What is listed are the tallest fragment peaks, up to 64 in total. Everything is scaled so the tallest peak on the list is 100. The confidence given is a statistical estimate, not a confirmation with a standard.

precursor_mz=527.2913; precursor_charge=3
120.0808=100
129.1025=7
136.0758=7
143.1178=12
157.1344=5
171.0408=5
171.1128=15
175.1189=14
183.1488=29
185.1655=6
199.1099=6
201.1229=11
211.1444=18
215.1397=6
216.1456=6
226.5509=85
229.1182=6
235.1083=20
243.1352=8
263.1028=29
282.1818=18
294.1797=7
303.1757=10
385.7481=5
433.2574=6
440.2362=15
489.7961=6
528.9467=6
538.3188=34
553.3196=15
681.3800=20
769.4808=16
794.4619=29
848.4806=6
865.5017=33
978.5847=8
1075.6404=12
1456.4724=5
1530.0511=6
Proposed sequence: FDLEPLALQIHQR (firm)
Modifications: none | Precursor mass error: +0.2 ppm | Bonds covered: 10 of 12
Fragment ions: 175.1189 [y1] | 303.1757 [y2] | 440.2362 [y3] | 553.3196 [y4] | 681.3800 [y5] | 794.4619 [y6] | 865.5017 [y7] | 433.2574 [y7 2+] | 978.5847 [y8] | 489.7961 [y8 2+] | 1075.6404 [y9] | 538.3188 [y9 2+] | 263.1028 [b2] | 848.4806 [y7-NH3] | 235.1083 [a2] | 183.1488 [int PL-CO] | 201.1229 [int DL-CO] | 211.1444 [int PL] | 215.1397 [int LE-CO] | 229.1182 [int DL] | 243.1352 [int LE] | 282.1818 [int PLA] | 120.0808 [immonium F]

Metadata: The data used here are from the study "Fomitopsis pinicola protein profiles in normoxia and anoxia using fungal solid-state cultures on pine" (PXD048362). Biological source: Fomitopsis pinicola. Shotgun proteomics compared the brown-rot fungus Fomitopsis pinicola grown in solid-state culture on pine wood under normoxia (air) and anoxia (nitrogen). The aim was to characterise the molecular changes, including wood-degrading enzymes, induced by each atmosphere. Digestion was done with trypsin. The experiment used Orbitrap Exploris 480 as its mass spectrometer.